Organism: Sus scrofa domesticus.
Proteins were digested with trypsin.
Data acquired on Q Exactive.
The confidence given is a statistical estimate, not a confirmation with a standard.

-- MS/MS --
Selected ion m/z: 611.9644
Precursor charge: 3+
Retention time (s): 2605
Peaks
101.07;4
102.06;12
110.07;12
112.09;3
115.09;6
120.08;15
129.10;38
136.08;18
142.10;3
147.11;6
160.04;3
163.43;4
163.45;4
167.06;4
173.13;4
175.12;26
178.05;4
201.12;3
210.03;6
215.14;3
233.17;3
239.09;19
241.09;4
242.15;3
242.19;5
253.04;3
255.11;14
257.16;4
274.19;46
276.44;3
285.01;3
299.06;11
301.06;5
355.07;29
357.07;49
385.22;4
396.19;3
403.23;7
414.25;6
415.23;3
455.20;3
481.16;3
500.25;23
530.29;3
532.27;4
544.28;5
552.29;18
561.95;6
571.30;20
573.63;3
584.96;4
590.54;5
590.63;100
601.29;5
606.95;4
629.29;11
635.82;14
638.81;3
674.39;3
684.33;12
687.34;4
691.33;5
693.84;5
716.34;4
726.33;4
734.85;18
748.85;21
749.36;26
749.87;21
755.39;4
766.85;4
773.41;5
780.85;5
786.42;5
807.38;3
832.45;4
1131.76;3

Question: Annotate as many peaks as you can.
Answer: 175.12 -> y1 +R, 274.19 -> y2 +V, 403.23 -> y3 +E, 532.27 -> y4 +E, 773.41 -> y6 +QL, 385.22 -> b3 +DRL, 500.25 -> b4 +D, 629.29 -> b5 +E, 716.34 -> b11++, 780.85 -> b12++ +E, 257.16 -> y2-NH3, 255.11 -> b2-NH3, 601.29 -> a5, 590.63 -> parent-CH4SO+++, 101.07 -> imm. Q, 102.06 -> imm. E, 112.09 -> imm. R-NH3

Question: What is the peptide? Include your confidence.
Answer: DRLDEM[Oxidation]REQLEEVR 99%

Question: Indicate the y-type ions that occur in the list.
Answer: y1, y2, y3, y4 and y6.

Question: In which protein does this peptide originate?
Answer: Apolipoprotein E (A0A8D0NI87), residues 794 to 807 (shared; other genes: 2).

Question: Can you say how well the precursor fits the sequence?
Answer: The error is +1.5 ppm, given a calculated m/z of 611.9635.